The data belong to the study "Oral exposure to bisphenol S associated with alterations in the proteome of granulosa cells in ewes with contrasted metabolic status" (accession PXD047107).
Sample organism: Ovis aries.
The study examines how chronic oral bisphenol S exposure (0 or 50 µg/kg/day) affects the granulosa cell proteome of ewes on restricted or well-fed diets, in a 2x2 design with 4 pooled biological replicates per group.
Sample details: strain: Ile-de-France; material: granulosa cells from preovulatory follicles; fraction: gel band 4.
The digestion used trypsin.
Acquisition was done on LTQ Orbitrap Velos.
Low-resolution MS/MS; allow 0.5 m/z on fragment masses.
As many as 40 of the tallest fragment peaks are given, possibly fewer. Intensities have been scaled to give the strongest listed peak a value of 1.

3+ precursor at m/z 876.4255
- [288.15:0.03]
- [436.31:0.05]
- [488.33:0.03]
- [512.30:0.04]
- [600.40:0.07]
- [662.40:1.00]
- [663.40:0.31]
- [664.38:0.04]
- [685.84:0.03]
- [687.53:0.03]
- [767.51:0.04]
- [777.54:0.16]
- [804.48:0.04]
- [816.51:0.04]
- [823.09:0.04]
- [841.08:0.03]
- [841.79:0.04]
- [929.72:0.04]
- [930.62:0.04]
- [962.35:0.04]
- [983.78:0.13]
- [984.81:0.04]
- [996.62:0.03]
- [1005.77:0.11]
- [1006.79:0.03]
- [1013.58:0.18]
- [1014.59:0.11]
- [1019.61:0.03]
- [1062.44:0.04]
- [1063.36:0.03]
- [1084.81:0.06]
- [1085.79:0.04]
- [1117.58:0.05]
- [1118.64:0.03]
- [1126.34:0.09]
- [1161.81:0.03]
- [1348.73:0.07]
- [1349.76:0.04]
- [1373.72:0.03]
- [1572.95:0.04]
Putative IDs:
1. GTFAQLSELHC[+71.0371]DKLHVDPENFR (prob. 75%)
Neutral mass: 2626.255 Da
Peaks accounted for: b3-H2O = 288.15, y3 = 436.31, b5-NH3 = 488.33, b6-H2O = 600.40, y5 = 662.40, y5 13C = 663.40, y6 = 777.54, b8-H2O = 816.51, y13++ = 841.08, y15++ = 962.35, b17++ = 983.78, y16++ = 1005.77, y8 = 1013.58, y8 13C = 1014.59, y17++ = 1062.44, b10 = 1084.81, b10 13C = 1085.79, y18++ = 1126.34, y19++ = 1161.81, b12 = 1373.72